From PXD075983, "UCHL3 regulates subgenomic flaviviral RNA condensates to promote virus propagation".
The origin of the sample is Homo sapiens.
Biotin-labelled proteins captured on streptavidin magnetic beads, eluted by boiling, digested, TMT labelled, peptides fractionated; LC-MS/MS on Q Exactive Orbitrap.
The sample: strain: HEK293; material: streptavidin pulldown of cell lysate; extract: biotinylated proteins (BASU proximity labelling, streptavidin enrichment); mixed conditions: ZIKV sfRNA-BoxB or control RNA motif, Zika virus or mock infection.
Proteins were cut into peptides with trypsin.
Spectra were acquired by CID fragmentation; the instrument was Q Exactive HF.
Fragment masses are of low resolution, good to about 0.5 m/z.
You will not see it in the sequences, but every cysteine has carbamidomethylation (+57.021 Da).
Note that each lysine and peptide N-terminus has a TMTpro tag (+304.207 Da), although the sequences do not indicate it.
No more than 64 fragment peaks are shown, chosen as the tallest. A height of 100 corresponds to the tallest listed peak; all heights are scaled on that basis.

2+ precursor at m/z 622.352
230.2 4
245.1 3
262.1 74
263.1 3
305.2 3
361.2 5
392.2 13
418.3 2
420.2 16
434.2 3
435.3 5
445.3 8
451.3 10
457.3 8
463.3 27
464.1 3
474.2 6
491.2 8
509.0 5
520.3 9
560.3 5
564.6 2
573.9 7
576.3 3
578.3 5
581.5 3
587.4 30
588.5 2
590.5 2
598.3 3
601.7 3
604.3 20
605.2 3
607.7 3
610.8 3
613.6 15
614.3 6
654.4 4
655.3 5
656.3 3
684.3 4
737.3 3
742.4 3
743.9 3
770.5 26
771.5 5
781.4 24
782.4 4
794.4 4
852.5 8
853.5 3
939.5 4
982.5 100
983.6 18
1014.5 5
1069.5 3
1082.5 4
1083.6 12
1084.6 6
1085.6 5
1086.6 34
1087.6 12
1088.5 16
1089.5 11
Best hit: SAPPIPDSR (confidence 99%)
Modifications: only the fixed ones
Calculated mass: 1242.6893 Da
Share of listed intensity explained: 60%
Protein: Calcium homeostasis endoplasmic reticulum protein (CHERP, Q8IWX8)
Position in protein: 830-838
Protein's organism: Homo sapiens
Precursor neutral mass: 1242.689 Da
Specificity: one end was not made by the enzyme
Interpreted peaks: b7 (982.5) | y2 (262.1) | y5 (587.4) | b2 (463.3) | b5 (770.5) | y7 (781.4) | b7 isotope (983.6) | precursor-H2O 2+ (613.6) | b1 (392.2) | b2-H2O (445.3) | y8 (852.5) | y4-NH3 (457.3) | y4 (474.2) | b3 (560.3) | a2 (435.3) | b5 isotope (771.5) | y7 isotope (782.4) | y6 (684.3) | y2-NH3 (245.1) | y8 isotope (853.5) | b8 (1069.5) | b2 isotope (464.1) | y5 isotope (588.5)